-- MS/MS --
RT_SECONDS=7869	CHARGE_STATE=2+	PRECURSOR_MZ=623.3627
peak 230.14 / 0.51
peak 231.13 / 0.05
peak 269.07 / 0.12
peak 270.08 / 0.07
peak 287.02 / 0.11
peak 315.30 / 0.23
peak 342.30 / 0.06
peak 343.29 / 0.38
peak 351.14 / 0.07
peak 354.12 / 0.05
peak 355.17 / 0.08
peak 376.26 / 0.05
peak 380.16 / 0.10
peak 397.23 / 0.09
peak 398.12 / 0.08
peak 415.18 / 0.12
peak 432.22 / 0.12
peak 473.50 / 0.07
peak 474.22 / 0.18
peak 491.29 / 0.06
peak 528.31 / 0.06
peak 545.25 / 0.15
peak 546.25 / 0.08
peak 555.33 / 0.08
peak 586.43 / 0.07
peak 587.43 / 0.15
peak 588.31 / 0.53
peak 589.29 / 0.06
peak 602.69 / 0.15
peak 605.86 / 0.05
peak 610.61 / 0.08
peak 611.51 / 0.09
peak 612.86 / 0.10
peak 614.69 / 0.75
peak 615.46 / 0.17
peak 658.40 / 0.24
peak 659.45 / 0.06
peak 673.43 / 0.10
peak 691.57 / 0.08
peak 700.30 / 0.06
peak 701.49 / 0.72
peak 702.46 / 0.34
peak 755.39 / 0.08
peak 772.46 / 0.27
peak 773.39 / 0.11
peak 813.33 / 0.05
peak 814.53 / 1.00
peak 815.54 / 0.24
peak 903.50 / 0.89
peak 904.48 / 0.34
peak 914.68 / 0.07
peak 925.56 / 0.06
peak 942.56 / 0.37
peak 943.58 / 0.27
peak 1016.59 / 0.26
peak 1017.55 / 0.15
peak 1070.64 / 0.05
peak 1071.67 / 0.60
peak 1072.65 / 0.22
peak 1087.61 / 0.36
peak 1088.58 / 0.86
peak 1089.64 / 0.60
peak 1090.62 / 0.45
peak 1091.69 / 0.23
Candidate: (+229.16)-LMNLLQER
Probability correct: 0.99
Not ruled out: n/a
Formula: C51[13C]4H97N14[15N]O15S; Calculated monoisotopic mass: 1244.7114 Da; Error: -0.4 ppm; Explained intensity: 60%; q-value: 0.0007; Protein match: Cytospin-B (SPECC1, Q5M775); Residues: 443-450; Measured neutral mass: 1244.711 Da; Order not fixed by the main ion series: none
Identified fragments: 814.53 b5, 903.50 y7, 614.69 prec-H2O^2, 701.49 b4, 1071.67 b7, 588.31 b3, 343.29 b1, 942.56 b6, 904.48 y7 isotope, 702.46 b4 isotope, 943.58 b6 isotope, 772.46 y6, 815.54 b5 isotope, 658.40 y5, 315.30 a1, 1072.65 b7 isotope, 474.22 b2, 545.25 y4, 415.18 y3-NH3, 432.22 y3, 773.39 y6 isotope, 673.43 a4, 755.39 y6-NH3, 914.68 a6, 528.31 y4-NH3, 659.45 y5 isotope, 589.29 b3 isotope, 925.56 b6-NH3

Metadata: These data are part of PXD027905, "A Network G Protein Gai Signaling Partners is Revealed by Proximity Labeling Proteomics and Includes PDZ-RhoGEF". Sample: Homo sapiens. The digestion used trypsin. Spectra were recorded on Orbitrap Fusion using CID fragmentation. Low-resolution MS/MS; allow 0.5 m/z on fragment masses.